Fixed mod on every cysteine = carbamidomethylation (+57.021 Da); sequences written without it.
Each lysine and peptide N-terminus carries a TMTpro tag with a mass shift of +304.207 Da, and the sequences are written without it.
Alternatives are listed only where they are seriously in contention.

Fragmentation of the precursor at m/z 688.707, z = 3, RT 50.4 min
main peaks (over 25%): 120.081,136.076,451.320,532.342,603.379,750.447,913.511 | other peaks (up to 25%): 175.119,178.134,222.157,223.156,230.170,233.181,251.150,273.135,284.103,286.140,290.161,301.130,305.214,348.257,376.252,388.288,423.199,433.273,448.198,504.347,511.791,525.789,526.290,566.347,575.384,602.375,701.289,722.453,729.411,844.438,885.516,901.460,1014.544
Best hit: AGVAFYHLGDYDK
How sure: 99%
PTMs: only the fixed ones
Formula: C84[13C]14H144N18[15N]4O26
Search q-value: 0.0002
Protein's organism: Rattus norvegicus
Residues the ladder does not order: none
Fragment ions:
120.081 F immonium
136.076 Y immonium
223.156 int. HL-CO
251.150 int. HL
273.135 int. YH-CO
286.140 int. LGD
301.130 int. YH
305.214 cleaved tag
348.257 a1
376.252 b1
423.199 int. HLGD
433.273 b2
448.198 int. FYH
451.320 y1
504.347 a3
525.789 b7(2+)
526.290 b7(2+) 13C
532.342 b3
566.347 y2
575.384 a4
603.379 b4
722.453 a5
729.411 y3
750.447 b5
844.438 y4
885.516 a6
901.460 y5
913.511 b6
1014.544 y6

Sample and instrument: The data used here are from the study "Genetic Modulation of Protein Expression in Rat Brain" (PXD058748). The sample was prepared from Rattus norvegicus. Protein cleavage by trypsin. Fragment spectra were generated by HCD and measured on Orbitrap Fusion.